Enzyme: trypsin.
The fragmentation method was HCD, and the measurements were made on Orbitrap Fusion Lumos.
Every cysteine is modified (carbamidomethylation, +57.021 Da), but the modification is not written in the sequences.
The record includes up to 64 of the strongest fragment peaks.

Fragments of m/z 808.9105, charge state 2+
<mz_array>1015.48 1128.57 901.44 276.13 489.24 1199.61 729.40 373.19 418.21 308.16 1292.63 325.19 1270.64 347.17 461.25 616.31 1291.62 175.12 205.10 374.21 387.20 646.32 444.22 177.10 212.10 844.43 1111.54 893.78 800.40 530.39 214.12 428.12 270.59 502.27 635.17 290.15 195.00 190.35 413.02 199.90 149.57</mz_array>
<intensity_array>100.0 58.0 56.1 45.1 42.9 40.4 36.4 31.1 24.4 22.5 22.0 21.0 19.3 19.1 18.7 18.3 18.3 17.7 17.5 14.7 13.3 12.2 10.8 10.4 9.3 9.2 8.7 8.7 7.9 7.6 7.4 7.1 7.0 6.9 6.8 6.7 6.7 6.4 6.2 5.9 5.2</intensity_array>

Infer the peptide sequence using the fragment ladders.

Precursor (2+) at m/z 808.9105: neutral mass 1615.806 Da.

y ions: C-terminus first, starting mass water plus a proton (19.018):
y1 175.12: +156.10 = R
y3 374.21: +199.09 = a gap consistent with A + Q
y4 502.27: +128.06 = Q
y5 616.31: +114.04 = N
y6 729.40: +113.09 = L/I
y7 844.43: +115.03 = D
y8 901.44: +57.01 = G
y9 1015.48: +114.04 = N
y10 1128.57: +113.09 = L/I
y11 1199.61: +71.04 = A
y12 1270.64: +71.03 = A
What remains between the final y ion and the whole peptide (MH+)? 346.17 = an open gap

b series, read from the N-terminus, beginning at a proton (1.007):
b2 205.10: +204.09 = a gap consistent with F + G
b3 276.13: +71.03 = A
b4 347.17: +71.04 = A
b5 418.21: +71.04 = A
b6 489.24: +71.03 = A

These steps get as far as [204.09]AAAALNGDLNQ[199.09]R, leaving the gaps open. Mass does not tell L from I, so L stands for either.

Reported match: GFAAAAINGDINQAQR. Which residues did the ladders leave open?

204.09 = GF (calculated 204.090)
199.09 = AQ (calculated 199.096)
The peptide's calculated mass is 1615.807 Da.

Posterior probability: 99%
Assigned peaks:
1015.48,y9
1128.57,y10
901.44,y8
276.13,b3
489.24,b6
1199.61,y11
729.40,y6
418.21,b5
1270.64,y12
347.17,b4
461.25,a6
616.31,y5
175.12,y1
205.10,b2
374.21,y3
177.10,a2
844.43,y7
1111.54,y10-NH3
800.40,prec-NH3²⁺
214.12,internal AAA
502.27,y4
290.15,internal FAA